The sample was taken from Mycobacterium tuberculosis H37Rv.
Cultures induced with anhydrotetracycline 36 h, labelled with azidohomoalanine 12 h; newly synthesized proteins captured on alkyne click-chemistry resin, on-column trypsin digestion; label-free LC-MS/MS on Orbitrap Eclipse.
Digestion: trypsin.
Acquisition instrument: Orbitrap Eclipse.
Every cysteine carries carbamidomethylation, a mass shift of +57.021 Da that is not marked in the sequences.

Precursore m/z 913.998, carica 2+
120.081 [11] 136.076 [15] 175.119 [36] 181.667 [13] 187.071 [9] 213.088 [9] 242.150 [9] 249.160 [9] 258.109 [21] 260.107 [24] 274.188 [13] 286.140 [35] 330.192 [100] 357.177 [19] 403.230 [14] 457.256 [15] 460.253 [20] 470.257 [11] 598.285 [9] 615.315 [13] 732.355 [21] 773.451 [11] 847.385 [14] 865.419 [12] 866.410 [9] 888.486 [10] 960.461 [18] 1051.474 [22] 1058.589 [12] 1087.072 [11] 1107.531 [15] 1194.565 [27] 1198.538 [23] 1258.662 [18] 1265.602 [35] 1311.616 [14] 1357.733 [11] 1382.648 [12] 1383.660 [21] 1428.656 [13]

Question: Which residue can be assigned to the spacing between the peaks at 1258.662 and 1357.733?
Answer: Measured gap 99.071 versus residue mass 99.068: a match to valine (V).

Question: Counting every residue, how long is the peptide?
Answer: Peptide length = 18 residues.

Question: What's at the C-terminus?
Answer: R, that is, arginine.

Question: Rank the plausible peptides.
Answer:
1) DAAVLVAEGIDVTLPSTR - confident

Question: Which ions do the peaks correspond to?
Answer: {"175.119": "y1", "258.109": "b3", "460.253": "y4", "357.177": "b4", "1258.662": "y12", "1058.589": "y10", "773.451": "y7", "470.257": "b5", "1357.733": "y13", "888.486": "y8", "242.150": "internal-AAV", "187.071": "b2"}
Another precursor seems to contribute: IGDLYASFLDEEAVER, 2+, precursor 913.95. Ions: b3 286.140, y3 403.230, y6 732.355, y7 847.385, y8 960.461, y9 1107.531, y10 1194.565, y11 1265.602, y12 1428.656